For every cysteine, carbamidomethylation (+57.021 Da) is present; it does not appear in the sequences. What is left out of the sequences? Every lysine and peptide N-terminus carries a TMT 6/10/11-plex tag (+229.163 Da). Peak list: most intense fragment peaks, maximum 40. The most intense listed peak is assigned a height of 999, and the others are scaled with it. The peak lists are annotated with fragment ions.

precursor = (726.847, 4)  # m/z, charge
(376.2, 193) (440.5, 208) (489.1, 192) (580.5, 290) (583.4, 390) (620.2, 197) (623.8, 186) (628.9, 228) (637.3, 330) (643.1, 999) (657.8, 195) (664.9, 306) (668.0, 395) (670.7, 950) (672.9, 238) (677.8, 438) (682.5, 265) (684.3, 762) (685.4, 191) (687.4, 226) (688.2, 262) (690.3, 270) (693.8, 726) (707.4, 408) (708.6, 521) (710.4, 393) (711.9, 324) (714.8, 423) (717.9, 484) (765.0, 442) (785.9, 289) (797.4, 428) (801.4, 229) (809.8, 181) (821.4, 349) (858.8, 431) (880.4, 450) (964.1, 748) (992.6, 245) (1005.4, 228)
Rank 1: no reliable match
Measured neutral mass: 2903.359 Da

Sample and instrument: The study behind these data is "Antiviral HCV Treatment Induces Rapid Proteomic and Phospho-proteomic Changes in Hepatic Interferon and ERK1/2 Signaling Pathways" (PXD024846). The sample under study is from Homo sapiens. Recorded for this sample: material: liver biopsy; clinical group: chronic hepatitis C virus infection; treatment: before and after direct-acting antiviral therapy mixed in TMT plex. Instrument | Orbitrap Fusion. MS2 resolution: low (0.5 m/z tolerance).